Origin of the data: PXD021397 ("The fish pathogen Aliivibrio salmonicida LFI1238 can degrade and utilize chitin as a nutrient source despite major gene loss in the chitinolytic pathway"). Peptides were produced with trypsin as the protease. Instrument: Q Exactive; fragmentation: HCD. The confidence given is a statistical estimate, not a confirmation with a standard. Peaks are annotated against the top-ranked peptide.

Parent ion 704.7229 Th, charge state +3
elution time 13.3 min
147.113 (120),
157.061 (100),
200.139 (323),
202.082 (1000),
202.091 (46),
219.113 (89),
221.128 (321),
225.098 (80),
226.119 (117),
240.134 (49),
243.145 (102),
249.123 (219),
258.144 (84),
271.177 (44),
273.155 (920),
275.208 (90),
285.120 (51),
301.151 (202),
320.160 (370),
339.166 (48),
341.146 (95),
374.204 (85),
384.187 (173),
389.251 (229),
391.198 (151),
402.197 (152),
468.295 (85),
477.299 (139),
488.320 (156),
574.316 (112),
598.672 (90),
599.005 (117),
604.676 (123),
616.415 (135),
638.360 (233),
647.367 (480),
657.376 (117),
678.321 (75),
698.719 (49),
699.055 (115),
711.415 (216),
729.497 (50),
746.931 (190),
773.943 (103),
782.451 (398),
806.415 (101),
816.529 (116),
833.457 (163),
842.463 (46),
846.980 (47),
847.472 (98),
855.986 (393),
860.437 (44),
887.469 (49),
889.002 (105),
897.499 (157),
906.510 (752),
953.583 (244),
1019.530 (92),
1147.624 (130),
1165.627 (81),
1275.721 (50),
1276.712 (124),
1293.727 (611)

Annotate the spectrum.
147.113 y1 +K, 275.208 y2 +K, 389.251 y3 +N, 488.320 y4 +V, 616.415 y5 +K, 729.497 y6 +L, 816.529 y7 +S, 953.583 y8 +H, 477.299 y8++, 1293.727 y11 +PQD, 647.367 y11++, 711.415 y12++ +K, 746.931 y13++ +A, 782.451 y14++ +A, 855.986 y15++ +F, 906.510 y16++ +T, 202.082 b3 +SGG, 301.151 b4 +V, 402.197 b5 +T, 468.295 y8-H2O++, 1275.721 y11-H2O, 1276.712 y11-NH3, 638.360 y11-H2O++, 773.943 y14-NH3++, 846.980 y15-H2O++, 847.472 y15-NH3++, 897.499 y16-H2O++, 384.187 b5-H2O, 273.155 a4, 374.204 a5, 698.719 precursor-H2O+++, 200.139 internal AK, 219.113 internal FA, 221.128 internal TF-CO, 225.098 internal HS, 226.119 internal PQ, 240.134 internal GVT-H2O, 243.145 internal NK, 249.123 internal TF, 258.144 internal GVT, 271.177 internal AAK, 320.160 internal TFA, 341.146 internal PQD, 391.198 internal TFAA, 678.321 internal PQDHSL, 699.055 precursor-H2O+++ isotope

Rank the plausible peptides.
1) SGGVTFAAKPQDHSLKVNKK - very strong, 99%

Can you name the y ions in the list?
y1, y2, y3, y4, y5, y6, y7, y8, y11, y12, y13, y14, y15 and y16.

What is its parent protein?
Large ribosomal subunit protein uL4 (rplD, B6EPS6), residues 79 to 98.

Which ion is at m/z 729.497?
m/z 729.497 = y6; the last 6 residues (LKVNKK), charge 1+.